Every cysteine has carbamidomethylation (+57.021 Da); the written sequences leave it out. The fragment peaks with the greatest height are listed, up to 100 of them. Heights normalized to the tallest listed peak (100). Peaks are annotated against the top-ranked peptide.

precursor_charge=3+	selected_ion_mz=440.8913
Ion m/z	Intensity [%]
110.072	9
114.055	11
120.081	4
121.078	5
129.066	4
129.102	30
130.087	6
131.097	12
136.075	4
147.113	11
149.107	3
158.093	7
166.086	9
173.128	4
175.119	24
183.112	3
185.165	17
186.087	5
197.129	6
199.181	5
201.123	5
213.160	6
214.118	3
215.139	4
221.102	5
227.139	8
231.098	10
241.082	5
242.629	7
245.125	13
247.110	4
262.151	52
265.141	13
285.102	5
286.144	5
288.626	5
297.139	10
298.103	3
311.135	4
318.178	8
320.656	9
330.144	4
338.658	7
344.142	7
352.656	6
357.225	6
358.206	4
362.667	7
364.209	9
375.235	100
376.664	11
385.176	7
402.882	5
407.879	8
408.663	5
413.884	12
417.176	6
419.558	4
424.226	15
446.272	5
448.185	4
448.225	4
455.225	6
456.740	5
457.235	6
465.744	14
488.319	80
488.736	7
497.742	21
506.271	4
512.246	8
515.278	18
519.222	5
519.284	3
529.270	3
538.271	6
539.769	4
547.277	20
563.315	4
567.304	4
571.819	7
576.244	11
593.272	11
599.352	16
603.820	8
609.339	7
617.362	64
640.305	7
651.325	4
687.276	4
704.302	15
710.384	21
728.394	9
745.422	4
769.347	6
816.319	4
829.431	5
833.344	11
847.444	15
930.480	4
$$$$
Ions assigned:
| m/z | ion |
|---|---|
| 175.119 | y1 |
| 262.151 | y2 |
| 375.235 | y3 |
| 488.319 | y4 |
| 617.362 | y5 |
| 745.422 | y6 |
| 448.185 | b4 |
| 519.222 | b5 |
| 576.244 | b6 |
| 288.626 | b6²⁺ |
| 704.302 | b7 |
| 352.656 | b7²⁺ |
| 833.344 | b8 |
| 417.176 | b8²⁺ |
| 158.093 | y1-NH3 |
| 245.125 | y2-NH3 |
| 357.225 | y3-H2O |
| 358.206 | y3-NH3 |
| 599.352 | y5-H2O |
| 728.394 | y6-NH3 |
| 364.209 | y6-H2O²⁺ |
| 455.225 | b5-CH4SO |
| 512.246 | b6-CH4SO |
| 640.305 | b7-CH4SO |
| 687.276 | b7-NH3 |
| 344.142 | b7-NH3²⁺ |
| 769.347 | b8-CH4SO |
| 816.319 | b8-NH3 |
| 408.663 | b8-NH3²⁺ |
| 419.558 | parent-CH4SO³⁺ |
| 129.066 | AG internal |
| 173.128 | LS-CO internal |
| 183.112 | LS-H2O internal |
| 186.087 | GQ internal |
| 201.123 | LS internal |
Assignment: M[+15.9949]GKDAGQELLSR
P(correct): 0.99
Close rivals: -
PTMs: oxidation on M1
Formula: C53H93N17O20S
Calculated monoisotopic mass: 1319.6503 Da
Error: +1.3 ppm
Matched intensity: 50%
Residues the ladder does not order: M1-D4

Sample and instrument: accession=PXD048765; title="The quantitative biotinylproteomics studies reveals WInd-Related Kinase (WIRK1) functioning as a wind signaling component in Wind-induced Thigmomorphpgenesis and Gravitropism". Taxonomy: Arabidopsis thaliana. Sample conditions: material: aerial parts; treatment: wind 4 m/s for 5 min; genotype: MKK1-TurboID transgenic. Instrument: Orbitrap Fusion Lumos.